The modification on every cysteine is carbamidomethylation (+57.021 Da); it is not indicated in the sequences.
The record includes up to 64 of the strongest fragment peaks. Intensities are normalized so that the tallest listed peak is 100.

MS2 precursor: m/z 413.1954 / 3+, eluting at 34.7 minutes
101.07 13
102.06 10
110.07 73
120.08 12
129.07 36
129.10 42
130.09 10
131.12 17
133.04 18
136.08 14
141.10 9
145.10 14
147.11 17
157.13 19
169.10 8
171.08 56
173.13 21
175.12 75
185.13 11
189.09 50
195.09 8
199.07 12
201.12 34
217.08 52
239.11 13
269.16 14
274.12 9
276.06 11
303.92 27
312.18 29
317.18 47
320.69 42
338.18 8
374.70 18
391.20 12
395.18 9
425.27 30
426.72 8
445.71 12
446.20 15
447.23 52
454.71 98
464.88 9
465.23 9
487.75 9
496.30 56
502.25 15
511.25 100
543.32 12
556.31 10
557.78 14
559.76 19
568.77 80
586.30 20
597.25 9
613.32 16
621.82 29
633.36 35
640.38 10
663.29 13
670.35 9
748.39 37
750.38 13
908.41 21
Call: TDLCDHALHR [confident, 99%]
Molecular formula: C50H80N18O17S
Calculated monoisotopic mass: 1236.5670 Da
Intensity explained: 58%
Bonds covered: 9 of 9
Protein: Protein canopy homolog 2 (Cnpy2, Q9QXT0)
Measured neutral mass: 1236.564 Da
Stretches of unproven order: none
Annotated peaks:
mz,ion
511.25,y8^2+
454.71,y7^2+
568.77,y9^2+
175.12,y1
110.07,imm. H
496.30,y4
217.08,b2
189.09,a2
317.18,y5^2+
748.39,y6
633.36,y5
425.27,y3
312.18,y2
908.41,y7
559.76,y9-H2O^2+
157.13,int(AL-CO)
133.04,imm. C(cam)
374.70,y6^2+
446.20,y7-NH3^2+
502.25,y8-H2O^2+
445.71,y7-H2O^2+
199.07,b2-H2O
276.06,int(CD)
185.13,int(AL)
274.12,int(LC)

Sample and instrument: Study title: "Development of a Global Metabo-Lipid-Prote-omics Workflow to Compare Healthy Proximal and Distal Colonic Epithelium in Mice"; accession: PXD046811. Source organism: Mus musculus. Recorded for this sample: genotype: wild type; health: healthy. Digest: trypsin. Note that the data were acquired on Q Exactive HF-X with HCD fragmentation.